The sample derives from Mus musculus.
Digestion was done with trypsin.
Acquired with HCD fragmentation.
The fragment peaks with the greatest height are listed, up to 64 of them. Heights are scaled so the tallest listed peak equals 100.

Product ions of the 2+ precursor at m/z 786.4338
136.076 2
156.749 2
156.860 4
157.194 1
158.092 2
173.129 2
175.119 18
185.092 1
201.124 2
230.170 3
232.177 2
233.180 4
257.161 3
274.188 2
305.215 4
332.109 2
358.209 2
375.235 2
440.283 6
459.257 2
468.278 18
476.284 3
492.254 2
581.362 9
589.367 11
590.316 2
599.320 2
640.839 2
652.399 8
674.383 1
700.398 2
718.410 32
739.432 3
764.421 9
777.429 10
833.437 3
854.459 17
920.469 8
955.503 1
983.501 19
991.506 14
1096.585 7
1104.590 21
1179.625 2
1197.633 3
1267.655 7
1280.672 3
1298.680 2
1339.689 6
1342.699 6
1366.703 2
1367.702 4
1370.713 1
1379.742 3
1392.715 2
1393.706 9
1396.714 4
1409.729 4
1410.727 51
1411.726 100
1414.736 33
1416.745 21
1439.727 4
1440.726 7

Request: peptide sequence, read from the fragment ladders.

For precursor m/z 786.4338 and charge 2+: neutral mass 1570.853 Da.

The y series is read from the C-terminus and starts from water plus a proton (19.018):
y1 175.119: +156.101 = R
y2 274.188: +99.069 = V
y3 375.235: +101.047 = T
y4 476.284: +101.049 = T
y5 589.367: +113.083 = L/I
y6 718.410: +129.043 = E
y7 833.437: +115.027 = D
y8 920.469: +87.032 = S
y9 991.506: +71.037 = A
y10 1104.590: +113.084 = L/I
From the final y ion to the whole peptide (MH+): 467.27 = Y with the terminal +304.21

We read the b series from the N-terminus, starting from a proton (1.007):
b1 468.278: +467.271 = Y with the terminal +304.21
b2 581.362: +113.084 = L/I
b3 652.399: +71.037 = A
b4 739.432: +87.033 = S
b5 854.459: +115.027 = D
b6 983.501: +129.042 = E
b7 1096.585: +113.084 = L/I
b8 1197.633: +101.048 = T
b9 1298.680: +101.047 = T
MH+ minus water minus the last b ion: 255.17 = possibly R + V (order not shown)

[TMTpro]-YLASDEITTVR is the matched peptide, and its calculated mass is 1570.853 Da. Caveat: nothing in these steps tells L from I.

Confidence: confident, 99%
Peaks accounted for: 136.076 = immonium Y, 158.092 = y1-NH3, 173.129 = internal TV-CO, 175.119 = y1, 201.124 = internal TV, 257.161 = y2-NH3, 274.188 = y2, 305.215 = cleaved tag, 332.109 = internal SDE, 358.209 = y3-NH3, 375.235 = y3, 440.283 = a1, 459.257 = y4-NH3, 468.278 = b1, 476.284 = y4, 581.362 = b2, 589.367 = y5, 652.399 = b3, 700.398 = y6-H2O, 718.410 = y6, 739.432 = b4, 777.429 = parent-H2O 2+, 833.437 = y7, 854.459 = b5, 920.469 = y8, 955.503 = a6, 983.501 = b6, 991.506 = y9, 1096.585 = b7, 1104.590 = y10, 1179.625 = b8-H2O, 1197.633 = b8, 1280.672 = b9-H2O, 1298.680 = b9, 1379.742 = b10-H2O